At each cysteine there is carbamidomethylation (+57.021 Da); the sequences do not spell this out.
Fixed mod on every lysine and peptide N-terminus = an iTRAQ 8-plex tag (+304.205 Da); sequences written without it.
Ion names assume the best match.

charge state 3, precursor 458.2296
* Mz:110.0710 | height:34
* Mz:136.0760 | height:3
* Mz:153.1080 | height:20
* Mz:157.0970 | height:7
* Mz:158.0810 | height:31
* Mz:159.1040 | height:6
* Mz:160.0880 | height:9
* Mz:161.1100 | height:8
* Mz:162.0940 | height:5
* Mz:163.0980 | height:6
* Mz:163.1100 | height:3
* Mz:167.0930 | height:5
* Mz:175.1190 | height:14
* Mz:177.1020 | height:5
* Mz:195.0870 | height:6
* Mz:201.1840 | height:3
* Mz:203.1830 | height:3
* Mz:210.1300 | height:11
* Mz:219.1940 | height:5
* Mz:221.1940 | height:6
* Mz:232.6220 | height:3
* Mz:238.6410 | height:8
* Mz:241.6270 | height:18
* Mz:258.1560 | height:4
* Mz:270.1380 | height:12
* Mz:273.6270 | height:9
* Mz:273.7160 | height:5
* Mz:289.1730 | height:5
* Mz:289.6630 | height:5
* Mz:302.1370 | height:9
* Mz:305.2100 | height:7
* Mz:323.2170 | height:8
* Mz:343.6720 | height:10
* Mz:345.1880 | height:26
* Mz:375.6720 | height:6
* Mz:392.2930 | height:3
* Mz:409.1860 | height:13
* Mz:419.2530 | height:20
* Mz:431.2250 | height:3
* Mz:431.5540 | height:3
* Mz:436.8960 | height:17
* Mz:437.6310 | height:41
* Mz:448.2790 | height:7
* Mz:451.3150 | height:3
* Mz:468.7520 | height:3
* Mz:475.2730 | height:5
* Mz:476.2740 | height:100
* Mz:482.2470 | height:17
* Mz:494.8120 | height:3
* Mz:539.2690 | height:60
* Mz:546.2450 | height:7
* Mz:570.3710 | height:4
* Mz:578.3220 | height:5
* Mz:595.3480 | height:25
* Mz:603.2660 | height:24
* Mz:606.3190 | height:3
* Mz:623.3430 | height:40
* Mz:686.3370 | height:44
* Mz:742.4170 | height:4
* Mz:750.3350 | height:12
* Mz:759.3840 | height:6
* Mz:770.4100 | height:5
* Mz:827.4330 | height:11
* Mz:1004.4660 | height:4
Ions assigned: [(175.1190, "y1"), (409.1860, "y3"), (546.2450, "y4"), (273.6270, "y4 2+"), (603.2660, "y5"), (302.1370, "y5 2+"), (750.3350, "y6"), (375.6720, "y6 2+"), (419.2530, "b1"), (476.2740, "b2"), (623.3430, "b3"), (770.4100, "b4"), (827.4330, "b5"), (258.1560, "y2-CH4SO"), (345.1880, "y3-CH4SO"), (482.2470, "y4-CH4SO"), (241.6270, "y4-CH4SO 2+"), (539.2690, "y5-CH4SO"), (270.1380, "y5-CH4SO 2+"), (686.3370, "y6-CH4SO"), (343.6720, "y6-CH4SO 2+"), (606.3190, "b3-NH3"), (448.2790, "a2"), (595.3480, "a3"), (742.4170, "a4"), (436.8960, "parent-CH4SO 3+"), (167.0930, "internal GH-CO"), (195.0870, "internal GH"), (110.0710, "immonium H"), (305.2100, "cleaved tag")]
Matches:
1. NGFFGHSM(+15.99)R (high)
Chemical formula: C53[13C]7H89N18[15N]O16S | Precursor mass error: +0.7 ppm | Matched intensity: 70% | From protein: ER membrane protein complex subunit 1 (PHATR_43900, B5Y4Q1) | Taxon: Phaeodactylum tricornutum | Order taken from the database: S7-M8

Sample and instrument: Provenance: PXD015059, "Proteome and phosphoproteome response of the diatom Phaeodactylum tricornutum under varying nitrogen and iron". Taxon: Phaeodactylum tricornutum. Trypsin digestion, iTRAQ 8-plex labelling, fractionation, IMAC phosphopeptide enrichment for phospho runs, LC-MS/MS on LTQ Orbitrap Velos or Velos Pro. Sample details: material: cells. Digestion was done with trypsin. Analysis was carried out on LTQ Orbitrap Velos.